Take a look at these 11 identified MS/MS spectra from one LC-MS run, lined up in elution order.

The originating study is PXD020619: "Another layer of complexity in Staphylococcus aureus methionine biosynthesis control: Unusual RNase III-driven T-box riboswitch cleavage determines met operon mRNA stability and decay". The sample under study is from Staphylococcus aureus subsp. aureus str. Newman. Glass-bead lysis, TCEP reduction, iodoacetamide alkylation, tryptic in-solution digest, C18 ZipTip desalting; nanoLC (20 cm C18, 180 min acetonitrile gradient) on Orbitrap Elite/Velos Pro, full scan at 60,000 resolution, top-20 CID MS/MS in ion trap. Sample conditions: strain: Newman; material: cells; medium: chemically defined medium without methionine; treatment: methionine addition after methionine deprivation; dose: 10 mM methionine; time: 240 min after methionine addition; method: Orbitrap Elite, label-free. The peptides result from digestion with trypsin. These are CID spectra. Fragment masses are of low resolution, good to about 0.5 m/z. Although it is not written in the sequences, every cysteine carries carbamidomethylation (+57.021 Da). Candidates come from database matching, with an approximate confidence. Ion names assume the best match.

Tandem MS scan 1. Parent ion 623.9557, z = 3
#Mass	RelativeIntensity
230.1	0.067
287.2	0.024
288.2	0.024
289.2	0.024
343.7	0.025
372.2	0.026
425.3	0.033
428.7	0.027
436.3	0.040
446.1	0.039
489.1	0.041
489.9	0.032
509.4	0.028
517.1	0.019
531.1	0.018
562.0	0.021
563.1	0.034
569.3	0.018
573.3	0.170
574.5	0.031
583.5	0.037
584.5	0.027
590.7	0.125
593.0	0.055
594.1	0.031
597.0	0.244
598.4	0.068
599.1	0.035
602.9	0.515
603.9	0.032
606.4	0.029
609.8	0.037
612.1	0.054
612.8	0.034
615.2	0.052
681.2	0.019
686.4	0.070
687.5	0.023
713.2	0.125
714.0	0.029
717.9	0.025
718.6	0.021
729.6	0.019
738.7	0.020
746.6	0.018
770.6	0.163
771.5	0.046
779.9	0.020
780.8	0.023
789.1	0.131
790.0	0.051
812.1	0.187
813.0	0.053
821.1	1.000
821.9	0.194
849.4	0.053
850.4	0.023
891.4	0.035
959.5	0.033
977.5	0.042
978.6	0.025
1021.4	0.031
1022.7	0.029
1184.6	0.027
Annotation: 230.1: b2 | 436.3: y4 | 446.1: b4 | 573.3: y5 | 574.5: y5 M+1 | 590.7: y16^3+ | 593.0: b11^2+ | 598.4: y11^2+ | 686.4: y6 | 687.5: y6 M+1 | 713.2: y13^2+ | 717.9: b13^2+ | 770.6: y14^2+ | 812.1: y15-H2O^2+ | 821.1: y15^2+ | 849.4: y7 | 850.4: y7 M+1 | 977.5: y9 | 978.6: y9 M+1 | 1021.4: b10 | 1184.6: b11
Candidate sequences:
  TKTDNDAFGAYLHM[Oxidation]GGR, 0.99
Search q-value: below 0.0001 | Observed mass: 1868.845 Da

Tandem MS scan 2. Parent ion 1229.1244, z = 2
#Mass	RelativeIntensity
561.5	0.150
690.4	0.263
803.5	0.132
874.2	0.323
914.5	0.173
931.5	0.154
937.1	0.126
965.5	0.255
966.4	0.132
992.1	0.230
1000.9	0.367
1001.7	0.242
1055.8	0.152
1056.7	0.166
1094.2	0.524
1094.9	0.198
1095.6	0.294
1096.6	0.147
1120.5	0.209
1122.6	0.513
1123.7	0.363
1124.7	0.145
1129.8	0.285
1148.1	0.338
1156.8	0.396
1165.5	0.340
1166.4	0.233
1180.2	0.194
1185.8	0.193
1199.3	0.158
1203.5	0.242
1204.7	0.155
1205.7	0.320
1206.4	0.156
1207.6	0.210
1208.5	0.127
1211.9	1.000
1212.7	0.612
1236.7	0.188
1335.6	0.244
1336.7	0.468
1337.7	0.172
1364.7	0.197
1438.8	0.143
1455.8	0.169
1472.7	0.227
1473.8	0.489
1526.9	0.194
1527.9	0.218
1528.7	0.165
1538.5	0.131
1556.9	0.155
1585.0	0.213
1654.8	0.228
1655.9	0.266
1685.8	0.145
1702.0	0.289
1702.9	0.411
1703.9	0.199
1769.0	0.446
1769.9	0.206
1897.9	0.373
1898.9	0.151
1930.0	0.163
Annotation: 561.5: y5 | 690.4: y6 | 803.5: y7 | 914.5: y8-NH3 | 931.5: y8 | 1000.9: y19^2+ | 1122.6: b12 | 1123.7: b12 M+1 | 1165.5: y10 | 1166.4: y10 M+1 | 1207.6: a13 | 1335.6: y12 | 1455.8: y13-NH3 | 1472.7: y13 | 1526.9: b16 | 1527.9: b16 M+1 | 1654.8: b17 | 1655.9: b17 M+1 | 1702.0: y15
Candidate sequences:
  VTAGEAGGITQHIGAYQIENDGKK, 0.90
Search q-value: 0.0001 | Observed mass: 2456.234 Da

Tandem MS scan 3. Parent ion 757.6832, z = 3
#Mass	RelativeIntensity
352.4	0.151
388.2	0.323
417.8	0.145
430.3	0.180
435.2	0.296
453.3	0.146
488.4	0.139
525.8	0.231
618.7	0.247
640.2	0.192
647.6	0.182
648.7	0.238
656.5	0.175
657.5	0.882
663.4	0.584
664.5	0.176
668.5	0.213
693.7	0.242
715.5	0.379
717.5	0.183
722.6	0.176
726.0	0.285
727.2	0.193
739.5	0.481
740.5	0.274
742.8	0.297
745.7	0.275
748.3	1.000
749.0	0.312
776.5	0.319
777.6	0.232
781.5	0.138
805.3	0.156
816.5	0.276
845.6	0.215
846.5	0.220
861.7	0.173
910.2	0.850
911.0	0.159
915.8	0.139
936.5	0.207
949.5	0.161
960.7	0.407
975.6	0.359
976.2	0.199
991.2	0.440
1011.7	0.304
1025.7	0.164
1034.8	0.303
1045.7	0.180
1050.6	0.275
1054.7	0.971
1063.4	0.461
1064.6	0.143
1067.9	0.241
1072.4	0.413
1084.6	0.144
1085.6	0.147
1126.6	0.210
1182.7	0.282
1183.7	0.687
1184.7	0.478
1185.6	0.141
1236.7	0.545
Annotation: 352.4: b3 | 417.8: y7^2+ | 435.2: b4-H2O | 453.3: b4 | 525.8: y9^2+ | 618.7: y11^2+ | 663.4: b6 | 664.5: b6 M+1 | 668.5: y12^2+ | 748.3: y13^2+ | 776.5: b7 | 805.3: y14^2+ | 816.5: y7-H2O | 861.7: y15^2+ | 910.2: y16^2+ | 936.5: b8 | 949.5: y8 | 960.7: y17^2+ | 991.2: b17^2+ | 1034.8: b18^2+ | 1050.6: y9 | 1054.7: y19^2+ | 1063.4: b19^2+ | 1236.7: y11
Candidate sequences:
  YGMTPIICVGETDEERESGK, 0.99
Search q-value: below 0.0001 | Observed mass: 2270.028 Da

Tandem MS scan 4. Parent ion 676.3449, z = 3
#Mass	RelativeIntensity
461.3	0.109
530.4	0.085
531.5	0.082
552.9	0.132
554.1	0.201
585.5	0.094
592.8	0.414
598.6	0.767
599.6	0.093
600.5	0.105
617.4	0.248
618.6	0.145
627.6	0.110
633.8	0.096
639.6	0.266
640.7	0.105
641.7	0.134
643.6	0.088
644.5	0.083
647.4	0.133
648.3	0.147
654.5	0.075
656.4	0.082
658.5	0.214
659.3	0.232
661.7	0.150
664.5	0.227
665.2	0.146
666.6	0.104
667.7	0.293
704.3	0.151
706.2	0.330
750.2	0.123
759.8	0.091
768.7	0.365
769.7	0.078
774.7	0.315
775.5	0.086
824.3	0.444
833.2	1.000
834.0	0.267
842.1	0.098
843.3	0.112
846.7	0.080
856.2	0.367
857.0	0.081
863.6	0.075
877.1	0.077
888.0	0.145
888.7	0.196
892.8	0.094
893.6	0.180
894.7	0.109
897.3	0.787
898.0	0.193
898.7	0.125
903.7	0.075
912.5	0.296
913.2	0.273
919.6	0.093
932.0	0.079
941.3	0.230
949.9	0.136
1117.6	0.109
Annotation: 598.6: y14^3+ | 617.4: y5 | 639.6: y10^2+ or b10-H2O^2+ | 648.3: b10^2+ | 706.2: b11^2+ | 750.2: b6 | 768.7: y12^2+ | 774.7: b12^2+ | 833.2: y13^2+ | 856.2: b13^2+ | 863.6: b7 | 897.3: y14^2+ | 903.7: b14-H2O^2+ | 912.5: b14^2+ | 932.0: b15-H2O^2+ | 941.3: b15^2+
Candidate sequences:
  SFKEEEIYRIDHYLGK, 0.99
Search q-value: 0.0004 | Observed mass: 2026.013 Da

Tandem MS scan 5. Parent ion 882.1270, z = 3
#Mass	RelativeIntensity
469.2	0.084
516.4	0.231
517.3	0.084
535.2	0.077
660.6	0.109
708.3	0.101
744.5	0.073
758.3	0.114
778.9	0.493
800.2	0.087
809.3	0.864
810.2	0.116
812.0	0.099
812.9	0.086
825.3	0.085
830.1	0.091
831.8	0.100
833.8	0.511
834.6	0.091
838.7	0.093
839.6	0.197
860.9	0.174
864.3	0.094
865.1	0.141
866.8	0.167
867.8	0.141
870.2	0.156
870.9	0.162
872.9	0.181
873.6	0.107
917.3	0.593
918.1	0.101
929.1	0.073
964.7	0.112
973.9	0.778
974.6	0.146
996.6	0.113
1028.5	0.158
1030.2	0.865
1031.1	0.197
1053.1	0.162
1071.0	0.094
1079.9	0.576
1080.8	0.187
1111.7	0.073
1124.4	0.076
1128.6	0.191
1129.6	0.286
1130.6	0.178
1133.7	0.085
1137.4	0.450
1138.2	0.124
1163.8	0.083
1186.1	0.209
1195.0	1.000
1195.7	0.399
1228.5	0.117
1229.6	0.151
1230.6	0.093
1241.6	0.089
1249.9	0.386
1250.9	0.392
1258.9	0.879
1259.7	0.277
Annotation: 469.2: b4-H2O | 708.3: y12^2+ | 809.3: y14^2+ | 825.3: b14^2+ | 860.9: b15^2+ | 866.8: y15^2+ | 917.3: y16^2+ | 929.1: b16^2+ | 973.9: y17^2+ | 996.6: y9 | 1028.5: b9 | 1030.2: y18^2+ | 1079.9: y19^2+ | 1129.6: b10 | 1130.6: b10 M+1 | 1137.4: y20^2+ | 1195.0: y21^2+ | 1258.9: y22^2+
Candidate sequences:
  KQDDVLLTDTTFRDAHQSLLATR, 0.99
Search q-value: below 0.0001 | Observed mass: 2643.359 Da

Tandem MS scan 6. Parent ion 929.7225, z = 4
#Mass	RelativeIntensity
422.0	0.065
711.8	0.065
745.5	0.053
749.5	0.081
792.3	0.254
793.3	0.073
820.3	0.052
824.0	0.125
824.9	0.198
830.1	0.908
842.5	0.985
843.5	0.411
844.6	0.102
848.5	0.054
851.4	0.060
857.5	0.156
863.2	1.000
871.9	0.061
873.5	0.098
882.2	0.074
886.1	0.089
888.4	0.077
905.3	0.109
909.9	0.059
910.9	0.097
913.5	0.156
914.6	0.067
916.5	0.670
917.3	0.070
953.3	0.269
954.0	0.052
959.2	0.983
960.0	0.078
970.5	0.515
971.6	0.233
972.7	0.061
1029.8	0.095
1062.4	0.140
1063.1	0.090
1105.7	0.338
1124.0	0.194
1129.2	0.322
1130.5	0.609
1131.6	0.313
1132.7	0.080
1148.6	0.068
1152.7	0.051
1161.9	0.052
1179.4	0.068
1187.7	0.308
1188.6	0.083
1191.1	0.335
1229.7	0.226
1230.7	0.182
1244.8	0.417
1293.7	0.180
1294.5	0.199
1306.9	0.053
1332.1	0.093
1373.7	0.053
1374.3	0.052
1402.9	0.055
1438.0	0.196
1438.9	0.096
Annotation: 422.0: y8^2+ | 745.5: y7 | 749.5: b21^3+ | 792.3: b22^3+ or y15^2+ | 824.0: b15^2+ or b23-H2O^3+ | 830.1: b23^3+ | 842.5: y8 | 843.5: y8 M+1 | 863.2: b24^3+ | 873.5: b16^2+ | 913.5: y9 | 914.6: y9 M+1 | 916.5: b25^3+ | 959.2: b18^2+ | 970.5: y10 | 971.6: y10 M+1 | 1062.4: b30^3+ | 1105.7: b31^3+ | 1124.0: b21^2+ | 1129.2: b32^3+ | 1130.5: y11 | 1131.6: y11 M+1 | 1187.7: b22^2+ | 1229.7: y12 | 1230.7: y12 M+1 | 1293.7: b24^2+ | 1373.7: b25^2+ | 1438.0: b27^2+
Candidate sequences:
  DKHPDADKLSVLNVNVGNDTLQIVCGAPNVEAGQK, 0.90
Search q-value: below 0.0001 | Observed mass: 3714.861 Da

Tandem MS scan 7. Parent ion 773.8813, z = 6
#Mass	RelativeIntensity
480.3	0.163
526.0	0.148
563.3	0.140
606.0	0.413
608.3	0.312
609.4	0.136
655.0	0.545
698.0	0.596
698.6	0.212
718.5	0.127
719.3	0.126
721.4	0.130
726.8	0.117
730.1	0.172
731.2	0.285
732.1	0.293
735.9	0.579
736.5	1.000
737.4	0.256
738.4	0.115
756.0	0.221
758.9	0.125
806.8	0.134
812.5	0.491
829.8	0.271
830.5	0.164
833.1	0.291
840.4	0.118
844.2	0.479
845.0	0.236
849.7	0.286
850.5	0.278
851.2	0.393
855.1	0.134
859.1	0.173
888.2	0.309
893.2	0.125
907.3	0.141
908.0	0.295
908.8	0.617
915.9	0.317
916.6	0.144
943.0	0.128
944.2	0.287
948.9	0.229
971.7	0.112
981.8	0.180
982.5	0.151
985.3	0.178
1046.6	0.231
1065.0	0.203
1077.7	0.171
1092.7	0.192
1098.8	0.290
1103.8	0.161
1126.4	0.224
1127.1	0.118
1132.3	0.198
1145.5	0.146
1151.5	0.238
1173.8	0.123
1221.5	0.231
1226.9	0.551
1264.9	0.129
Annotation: 480.3: y4 | 608.3: y5 | 609.4: y5 M+1 | 736.5: y6 | 737.4: y6 M+1 | 812.5: y22^3+ | 844.2: b14^2+ | 849.7: y7 | 908.0: b15^2+ | 981.8: b16^2+
Candidate sequences:
  AKELKEEHGYFEPQQFENPANPEVHELTTGPELLQQFEGK, 0.90
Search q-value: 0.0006 | Observed mass: 4637.244 Da

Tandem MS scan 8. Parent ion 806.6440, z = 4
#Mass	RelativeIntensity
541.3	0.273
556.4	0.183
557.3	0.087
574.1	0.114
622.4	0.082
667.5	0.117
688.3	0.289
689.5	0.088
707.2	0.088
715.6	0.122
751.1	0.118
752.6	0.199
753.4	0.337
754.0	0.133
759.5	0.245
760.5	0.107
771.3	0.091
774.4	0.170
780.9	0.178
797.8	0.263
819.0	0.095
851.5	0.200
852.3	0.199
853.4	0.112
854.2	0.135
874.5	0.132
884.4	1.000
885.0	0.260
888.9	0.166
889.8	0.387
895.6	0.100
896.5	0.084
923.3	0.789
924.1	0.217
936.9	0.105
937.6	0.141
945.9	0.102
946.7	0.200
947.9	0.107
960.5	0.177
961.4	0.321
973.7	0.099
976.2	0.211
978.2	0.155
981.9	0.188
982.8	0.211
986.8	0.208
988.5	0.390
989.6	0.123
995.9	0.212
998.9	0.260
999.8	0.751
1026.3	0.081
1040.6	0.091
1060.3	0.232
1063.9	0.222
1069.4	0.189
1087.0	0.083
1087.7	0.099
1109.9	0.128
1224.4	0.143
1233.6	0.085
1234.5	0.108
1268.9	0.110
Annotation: 541.3: y5 | 688.3: y6 | 689.5: y6 M+1 | 753.4: y14^2+ | 759.5: y7 | 760.5: y7 M+1 | 874.5: y8 | 884.4: y24^3+ | 888.9: y17^2+ or b16^2+ | 988.5: y9 | 989.6: y9 M+1 | 995.9: b18^2+ | 1063.9: y19^2+ | 1087.7: y10 | 1234.5: y11
Candidate sequences:
  ESKNDPELGKYWASLGDVFVNDAFGTAHR, 0.99
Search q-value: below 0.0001 | Observed mass: 3222.547 Da

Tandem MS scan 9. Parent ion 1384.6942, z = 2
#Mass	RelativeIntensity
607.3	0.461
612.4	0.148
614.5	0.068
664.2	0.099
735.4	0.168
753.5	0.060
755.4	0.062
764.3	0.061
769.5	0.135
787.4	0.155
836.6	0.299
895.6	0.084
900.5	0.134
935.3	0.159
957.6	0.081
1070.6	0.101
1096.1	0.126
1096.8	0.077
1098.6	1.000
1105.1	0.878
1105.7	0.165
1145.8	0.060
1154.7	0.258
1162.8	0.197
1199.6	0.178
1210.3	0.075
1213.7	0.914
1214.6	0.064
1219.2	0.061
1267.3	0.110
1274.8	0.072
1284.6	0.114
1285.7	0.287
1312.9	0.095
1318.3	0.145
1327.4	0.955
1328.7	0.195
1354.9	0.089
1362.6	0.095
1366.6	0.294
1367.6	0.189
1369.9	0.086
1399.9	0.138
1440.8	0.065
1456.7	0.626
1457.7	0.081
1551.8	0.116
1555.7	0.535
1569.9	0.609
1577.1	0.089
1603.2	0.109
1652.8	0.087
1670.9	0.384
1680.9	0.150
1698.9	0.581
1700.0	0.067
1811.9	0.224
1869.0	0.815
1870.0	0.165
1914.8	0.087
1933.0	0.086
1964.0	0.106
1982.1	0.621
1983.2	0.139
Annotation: 607.3: y5 | 735.4: y6 | 769.5: b7-H2O | 787.4: b7 | 836.6: y7 | 900.5: b8 | 935.3: y17^2+ | 957.6: b9 | 1070.6: b10 | 1096.1: y20-H2O^2+ | 1098.6: y9 | 1105.1: y20^2+ | 1162.8: y21^2+ | 1199.6: b11 | 1210.3: y22-H2O^2+ | 1213.7: y10 | 1214.6: y10 M+1 | 1219.2: y22^2+ | 1274.8: y23-H2O^2+ | 1312.9: b12 | 1318.3: y24-H2O^2+ | 1327.4: y24^2+ | 1328.7: y11 | 1369.9: b13 | 1399.9: y12 | 1440.8: b14 | 1456.7: y13 | 1457.7: y13 M+1 | 1551.8: y14-H2O | 1555.7: b15 | 1569.9: y14 | 1652.8: b16-H2O | 1670.9: b16 | 1680.9: y15-H2O | 1698.9: y15 | 1700.0: y15 M+1 | 1811.9: y16 | 1869.0: y17 | 1870.0: y17 M+1 | 1933.0: b18 | 1964.0: y18-H2O | 1982.1: y18 | 1983.2: y18 M+1
Candidate sequences:
  DSEIDKVLGLELGADDYVTKPFSTR, 0.90
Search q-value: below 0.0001 | Observed mass: 2767.374 Da

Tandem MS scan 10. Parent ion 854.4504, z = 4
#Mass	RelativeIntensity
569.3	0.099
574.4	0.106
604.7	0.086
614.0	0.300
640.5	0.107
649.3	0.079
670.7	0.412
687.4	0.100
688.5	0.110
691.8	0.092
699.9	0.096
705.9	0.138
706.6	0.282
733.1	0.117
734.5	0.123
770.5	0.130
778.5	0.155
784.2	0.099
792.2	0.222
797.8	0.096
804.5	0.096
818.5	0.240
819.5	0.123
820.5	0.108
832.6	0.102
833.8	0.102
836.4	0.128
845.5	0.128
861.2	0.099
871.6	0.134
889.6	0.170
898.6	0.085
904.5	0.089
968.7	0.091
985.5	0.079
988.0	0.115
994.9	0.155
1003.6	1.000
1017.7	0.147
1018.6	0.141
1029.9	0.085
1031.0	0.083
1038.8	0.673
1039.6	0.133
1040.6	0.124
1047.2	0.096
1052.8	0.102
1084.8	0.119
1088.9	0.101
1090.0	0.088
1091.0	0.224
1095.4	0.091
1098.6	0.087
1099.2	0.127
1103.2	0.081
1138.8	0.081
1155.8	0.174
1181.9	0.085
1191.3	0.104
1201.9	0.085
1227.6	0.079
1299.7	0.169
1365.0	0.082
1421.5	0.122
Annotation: 569.3: b5 | 574.4: y5 | 614.0: b11^2+ | 640.5: b6 | 670.7: b12^2+ | 687.4: y6 | 734.5: b14^2+ | 792.2: b15^2+ | 818.5: y7 | 819.5: y7 M+1 | 889.6: y8 | 1017.7: y9 | 1038.8: y21^2+ | 1095.4: y22^2+ | 1201.9: y11 | 1365.0: b27^2+ | 1421.5: b28^2+
Candidate sequences:
  LVQEVANKTNEIAGDGTTTATVLAQAMIQEGLK, 0.90
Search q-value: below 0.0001 | Observed mass: 3413.772 Da

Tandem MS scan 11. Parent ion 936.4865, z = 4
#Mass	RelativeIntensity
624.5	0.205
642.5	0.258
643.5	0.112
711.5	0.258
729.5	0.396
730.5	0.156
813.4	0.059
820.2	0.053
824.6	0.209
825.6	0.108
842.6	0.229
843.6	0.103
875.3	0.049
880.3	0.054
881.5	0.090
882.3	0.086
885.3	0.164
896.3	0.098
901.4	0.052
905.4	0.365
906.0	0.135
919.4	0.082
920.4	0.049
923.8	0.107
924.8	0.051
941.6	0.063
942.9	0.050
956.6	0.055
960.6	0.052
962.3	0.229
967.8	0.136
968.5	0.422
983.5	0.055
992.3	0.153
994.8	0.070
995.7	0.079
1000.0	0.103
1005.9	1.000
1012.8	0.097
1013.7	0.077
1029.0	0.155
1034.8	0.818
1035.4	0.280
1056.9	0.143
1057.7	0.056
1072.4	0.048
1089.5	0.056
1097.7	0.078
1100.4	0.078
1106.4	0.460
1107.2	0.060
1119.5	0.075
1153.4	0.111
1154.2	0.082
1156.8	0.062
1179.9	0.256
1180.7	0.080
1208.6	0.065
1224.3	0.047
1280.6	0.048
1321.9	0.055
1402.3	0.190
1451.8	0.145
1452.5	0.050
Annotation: 624.5: y6-H2O | 642.5: y6 | 643.5: y6 M+1 | 711.5: y7-H2O | 729.5: y7 | 730.5: y7 M+1 | 813.4: b7 | 824.6: y8-H2O | 825.6: y8-H2O M+1 | 842.6: y8 | 843.6: y8 M+1 | 960.6: b8 | 992.3: b17^2+ | 995.7: y10-NH3 | 1005.9: b28^3+ | 1012.8: y10 | 1013.7: y10 M+1 | 1034.8: b29^3+ | 1056.9: b18^2+ | 1089.5: b9 | 1106.4: b19^2+ | 1179.9: b20^2+
Candidate sequences:
  RVSIDELFESYDKGELTEVFGSGTAAVISPVGTLR, 0.90
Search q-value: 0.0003 | Observed mass: 3741.917 Da